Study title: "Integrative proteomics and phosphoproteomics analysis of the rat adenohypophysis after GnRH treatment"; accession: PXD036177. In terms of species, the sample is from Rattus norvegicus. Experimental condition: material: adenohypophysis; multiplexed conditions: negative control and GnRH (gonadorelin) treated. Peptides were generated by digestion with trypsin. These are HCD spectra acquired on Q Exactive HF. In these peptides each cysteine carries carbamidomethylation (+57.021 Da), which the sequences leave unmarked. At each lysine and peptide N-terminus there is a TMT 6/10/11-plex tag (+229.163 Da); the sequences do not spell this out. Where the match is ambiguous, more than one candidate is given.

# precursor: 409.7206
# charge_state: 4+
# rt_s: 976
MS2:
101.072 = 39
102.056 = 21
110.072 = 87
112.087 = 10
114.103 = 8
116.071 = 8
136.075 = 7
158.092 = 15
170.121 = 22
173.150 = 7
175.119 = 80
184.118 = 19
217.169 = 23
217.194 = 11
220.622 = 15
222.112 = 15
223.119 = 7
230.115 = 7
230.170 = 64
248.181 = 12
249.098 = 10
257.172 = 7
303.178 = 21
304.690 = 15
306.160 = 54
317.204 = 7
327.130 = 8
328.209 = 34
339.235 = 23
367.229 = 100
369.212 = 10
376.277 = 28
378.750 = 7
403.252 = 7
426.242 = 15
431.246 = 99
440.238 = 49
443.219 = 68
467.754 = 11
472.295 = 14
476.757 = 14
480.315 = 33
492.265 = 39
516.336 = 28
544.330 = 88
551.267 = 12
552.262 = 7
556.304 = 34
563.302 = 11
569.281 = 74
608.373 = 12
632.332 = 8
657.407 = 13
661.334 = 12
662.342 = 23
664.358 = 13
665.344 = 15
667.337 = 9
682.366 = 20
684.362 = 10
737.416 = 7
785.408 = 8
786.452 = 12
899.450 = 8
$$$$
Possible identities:
- HLQENTQLHMR - 99%
Modified residues: only the fixed ones; Calculated monoisotopic mass: 1634.8514 Da; Precursor error: +1.2 ppm; Intensity explained: 49%; Bonds covered: 10 of 10; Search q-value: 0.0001; Protein match: TNF receptor-associated factor 6 (Traf6, B5DF45); Order not shown by the fragments: none
Ions assigned: b1 (367.229), H immonium (110.072), y1 (175.119), y3 (443.219), whole tag (230.170), y2 (306.160), Q immonium (101.072), y4 (556.304), b2 (480.315), a1 (339.235), E immonium (102.056), b1++ (184.118), b3++ (304.690), y1-NH3 (158.092), y3++ (222.112), b6++ (476.757), b3 (608.373), b6-H2O++ (467.754), y5 (684.362), R-NH3 immonium (112.087), b4++ (369.212), y5-NH3 (667.337), y7 (899.450), y6 (785.408), int TQ (230.115), b4 (737.416)
Another precursor seems to contribute: SNLLEHQR (3+), giving y2 (303.178), b2 (431.246), y3 (440.238), b3 (544.330), y4 (569.281), y5 (682.366), b5 (786.452)